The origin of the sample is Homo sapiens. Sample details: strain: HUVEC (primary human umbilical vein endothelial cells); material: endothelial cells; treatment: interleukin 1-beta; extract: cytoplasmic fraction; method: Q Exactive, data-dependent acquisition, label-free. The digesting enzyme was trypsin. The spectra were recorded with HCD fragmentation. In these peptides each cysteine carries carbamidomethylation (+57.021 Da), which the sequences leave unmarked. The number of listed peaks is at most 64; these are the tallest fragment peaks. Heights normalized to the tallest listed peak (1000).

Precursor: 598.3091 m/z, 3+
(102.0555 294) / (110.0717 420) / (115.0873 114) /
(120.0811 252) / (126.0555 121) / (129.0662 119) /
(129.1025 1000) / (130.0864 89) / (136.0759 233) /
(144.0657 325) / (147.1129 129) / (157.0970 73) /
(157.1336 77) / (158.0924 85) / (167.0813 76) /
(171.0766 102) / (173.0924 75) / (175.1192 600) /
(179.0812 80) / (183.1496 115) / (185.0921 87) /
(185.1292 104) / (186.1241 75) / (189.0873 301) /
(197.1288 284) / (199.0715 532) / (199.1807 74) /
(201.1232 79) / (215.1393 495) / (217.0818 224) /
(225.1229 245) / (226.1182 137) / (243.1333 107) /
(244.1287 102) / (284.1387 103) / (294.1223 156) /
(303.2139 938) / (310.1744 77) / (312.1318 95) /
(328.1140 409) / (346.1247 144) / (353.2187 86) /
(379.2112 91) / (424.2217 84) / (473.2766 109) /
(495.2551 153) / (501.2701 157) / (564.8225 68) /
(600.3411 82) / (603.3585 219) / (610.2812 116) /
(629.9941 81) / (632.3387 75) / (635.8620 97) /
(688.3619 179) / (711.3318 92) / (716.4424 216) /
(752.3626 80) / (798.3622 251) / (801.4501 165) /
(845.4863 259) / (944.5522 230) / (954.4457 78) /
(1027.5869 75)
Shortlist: {"DTELAATM(ox)VELGKDKR": "confident"}
Modified residues: oxidation on M8; Calculated mass: 1791.9037 Da; Error: +1.0 ppm; Explained intensity: 40%; Source protein: PDZ domain-containing protein GIPC1 (GIPC1, O14908); Protein's organism: Homo sapiens
Peak identities: y1 = 175.1192; y2 = 303.2139; y5 = 603.3585; y6 = 716.4424; y7 = 845.4863; y8 = 944.5522; y11²⁺ = 632.3387; b2 = 217.0818; b3 = 346.1247; y1-NH3 = 158.0924; y9-CH4SO = 1027.5869; y11-CH4SO²⁺ = 600.3411; b2-H2O = 199.0715; b3-H2O = 328.1140; a2 = 189.0873; internal AAT-H2O = 226.1182; internal AAT = 244.1287; Imm-E = 102.0555